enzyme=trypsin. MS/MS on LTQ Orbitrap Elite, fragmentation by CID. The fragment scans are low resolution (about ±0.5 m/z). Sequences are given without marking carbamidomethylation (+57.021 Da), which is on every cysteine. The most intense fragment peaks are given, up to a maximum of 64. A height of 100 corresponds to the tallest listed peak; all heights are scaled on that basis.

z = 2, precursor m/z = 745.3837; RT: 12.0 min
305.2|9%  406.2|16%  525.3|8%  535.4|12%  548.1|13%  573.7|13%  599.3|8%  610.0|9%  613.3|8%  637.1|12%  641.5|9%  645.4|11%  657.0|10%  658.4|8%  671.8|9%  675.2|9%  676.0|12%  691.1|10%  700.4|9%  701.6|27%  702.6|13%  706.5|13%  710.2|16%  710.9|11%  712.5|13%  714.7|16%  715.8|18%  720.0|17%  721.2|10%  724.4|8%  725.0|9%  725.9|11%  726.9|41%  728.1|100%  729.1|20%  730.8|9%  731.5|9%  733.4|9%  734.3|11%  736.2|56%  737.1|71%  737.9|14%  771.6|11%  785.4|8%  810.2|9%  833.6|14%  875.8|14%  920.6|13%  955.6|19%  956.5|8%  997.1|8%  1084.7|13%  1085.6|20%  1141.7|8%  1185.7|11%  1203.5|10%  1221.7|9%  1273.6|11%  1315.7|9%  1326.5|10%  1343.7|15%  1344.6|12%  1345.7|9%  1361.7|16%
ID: LREGNSAGK[Acetyl]ETSAK
Certainty: 99%
Modifications: acetylation on K9 | Calculated mass: 1488.7532 Da | Intensity explained: 21% | Bond coverage: 7 of 13 | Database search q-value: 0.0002
Fragment matches: y3 = 305.2; y4 = 406.2; y5 = 535.4; prec-H2O^2 = 736.2; b8 = 785.4; y8 = 833.6; y9 = 920.6; b9 = 955.6; b9 M+1 = 956.5; b10 = 1084.7; b11 = 1185.7; b13 = 1343.7; b13 M+1 = 1344.6